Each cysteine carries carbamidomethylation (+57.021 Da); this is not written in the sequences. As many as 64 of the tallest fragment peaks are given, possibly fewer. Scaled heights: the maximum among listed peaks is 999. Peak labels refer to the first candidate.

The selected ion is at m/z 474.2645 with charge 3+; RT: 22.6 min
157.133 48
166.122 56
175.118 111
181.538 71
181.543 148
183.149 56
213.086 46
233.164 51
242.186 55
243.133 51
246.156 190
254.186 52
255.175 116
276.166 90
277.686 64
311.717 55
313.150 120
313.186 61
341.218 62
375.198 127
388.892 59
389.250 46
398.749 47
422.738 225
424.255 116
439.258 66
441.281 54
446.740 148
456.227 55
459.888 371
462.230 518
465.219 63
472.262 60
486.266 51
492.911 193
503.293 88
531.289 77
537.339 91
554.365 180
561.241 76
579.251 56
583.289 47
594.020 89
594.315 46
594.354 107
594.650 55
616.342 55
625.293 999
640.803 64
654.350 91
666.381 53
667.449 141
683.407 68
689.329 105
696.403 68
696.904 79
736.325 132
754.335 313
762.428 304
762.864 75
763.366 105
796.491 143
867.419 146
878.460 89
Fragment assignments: 175.118 y1; 242.186 b2; 243.133 int LE; 246.156 y2; 277.686 b5^2; 313.150 y5^2; 313.186 int AIQ; 375.198 y3; 398.749 b7^2; 441.281 int KAIQ; 462.230 y4; 537.339 b5-17; 554.365 b5; 625.293 y5; 654.350 y11^2; 667.449 b6; 736.325 y6-18; 754.335 y6; 796.491 b7; 867.419 y7
Candidate: IKAIQLEYSEAR [98%]
PTMs: none
Bond coverage: 9 of 11
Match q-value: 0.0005
Protein match: 26S proteasome non-ATPase regulatory subunit 3 (PSMD3, O43242)
Position in protein: 295-306
Organism: Homo sapiens
Precursor neutral mass: 1419.772 Da
Order not fixed by the main ion series: A3-Q5

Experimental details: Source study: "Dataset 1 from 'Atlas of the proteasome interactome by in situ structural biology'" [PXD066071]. The sample was prepared from Homo sapiens. The sample: treatment: in situ SDA crosslinking with UV; fraction: SEC fraction 8. Protein digestion was performed with trypsin. The peptides were measured on Orbitrap Eclipse.